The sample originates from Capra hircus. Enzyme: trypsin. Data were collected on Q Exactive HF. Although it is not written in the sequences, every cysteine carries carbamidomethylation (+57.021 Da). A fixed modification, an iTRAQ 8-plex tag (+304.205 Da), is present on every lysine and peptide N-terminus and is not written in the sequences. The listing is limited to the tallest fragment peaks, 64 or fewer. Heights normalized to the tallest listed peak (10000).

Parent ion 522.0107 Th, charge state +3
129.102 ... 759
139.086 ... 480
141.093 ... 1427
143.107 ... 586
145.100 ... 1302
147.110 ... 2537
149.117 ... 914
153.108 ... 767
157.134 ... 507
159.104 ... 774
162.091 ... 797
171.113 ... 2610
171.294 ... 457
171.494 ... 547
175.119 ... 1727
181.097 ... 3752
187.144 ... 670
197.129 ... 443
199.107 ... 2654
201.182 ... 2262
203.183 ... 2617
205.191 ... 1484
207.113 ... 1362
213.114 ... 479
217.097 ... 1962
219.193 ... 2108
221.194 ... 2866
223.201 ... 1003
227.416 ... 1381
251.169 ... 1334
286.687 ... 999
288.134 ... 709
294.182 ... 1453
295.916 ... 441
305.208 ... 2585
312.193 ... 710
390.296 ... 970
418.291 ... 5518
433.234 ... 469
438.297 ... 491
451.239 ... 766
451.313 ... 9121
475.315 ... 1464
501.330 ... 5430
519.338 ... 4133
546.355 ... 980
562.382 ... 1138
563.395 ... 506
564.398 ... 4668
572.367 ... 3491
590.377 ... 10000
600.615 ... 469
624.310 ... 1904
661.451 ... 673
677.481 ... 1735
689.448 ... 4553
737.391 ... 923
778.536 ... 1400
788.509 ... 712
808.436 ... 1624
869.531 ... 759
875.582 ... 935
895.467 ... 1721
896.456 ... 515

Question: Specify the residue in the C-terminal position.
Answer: Lysine (K)

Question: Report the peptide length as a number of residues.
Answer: 9 residues long.

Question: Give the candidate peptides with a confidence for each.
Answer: LTAVPTLLK, 99%

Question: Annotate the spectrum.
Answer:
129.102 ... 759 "?"
139.086 ... 480 "?"
141.093 ... 1427 "?"
143.107 ... 586 "?"
145.100 ... 1302 "?"
147.110 ... 2537 "?"
149.117 ... 914 "?"
153.108 ... 767 "?"
157.134 ... 507 "?"
159.104 ... 774 "?"
162.091 ... 797 "?"
171.113 ... 2610 "int(AV)"
171.294 ... 457 "?"
171.494 ... 547 "?"
175.119 ... 1727 "?"
181.097 ... 3752 "int(PT-H2O)"
187.144 ... 670 "?"
197.129 ... 443 "int(VP)"
199.107 ... 2654 "int(PT)"
201.182 ... 2262 "?"
203.183 ... 2617 "?"
205.191 ... 1484 "?"
207.113 ... 1362 "?"
213.114 ... 479 "?"
217.097 ... 1962 "?"
219.193 ... 2108 "?"
221.194 ... 2866 "?"
223.201 ... 1003 "?"
227.416 ... 1381 "?"
251.169 ... 1334 "?"
286.687 ... 999 "?"
288.134 ... 709 "?"
294.182 ... 1453 "?"
295.916 ... 441 "?"
305.208 ... 2585 "tag ion"
312.193 ... 710 "?"
390.296 ... 970 "a1"
418.291 ... 5518 "b1"
433.234 ... 469 "?"
438.297 ... 491 "y5²⁺"
451.239 ... 766 "?"
451.313 ... 9121 "y1"
475.315 ... 1464 "?"
501.330 ... 5430 "b2-H2O"
519.338 ... 4133 "b2"
546.355 ... 980 "?"
562.382 ... 1138 "a3"
563.395 ... 506 "?"
564.398 ... 4668 "y2"
572.367 ... 3491 "b3-H2O"
590.377 ... 10000 "b3"
600.615 ... 469 "?"
624.310 ... 1904 "?"
661.451 ... 673 "a4"
677.481 ... 1735 "y3"
689.448 ... 4553 "b4"
737.391 ... 923 "?"
778.536 ... 1400 "y4"
788.509 ... 712 "?"
808.436 ... 1624 "?"
869.531 ... 759 "b6-H2O"
875.582 ... 935 "y5"
895.467 ... 1721 "?"
896.456 ... 515 "?"

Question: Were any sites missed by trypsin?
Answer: Missed sites: 0.

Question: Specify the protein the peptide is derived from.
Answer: Thioredoxin domain-containing protein 17 (TXNDC17, A0A452E8Q5), residues 90 to 98.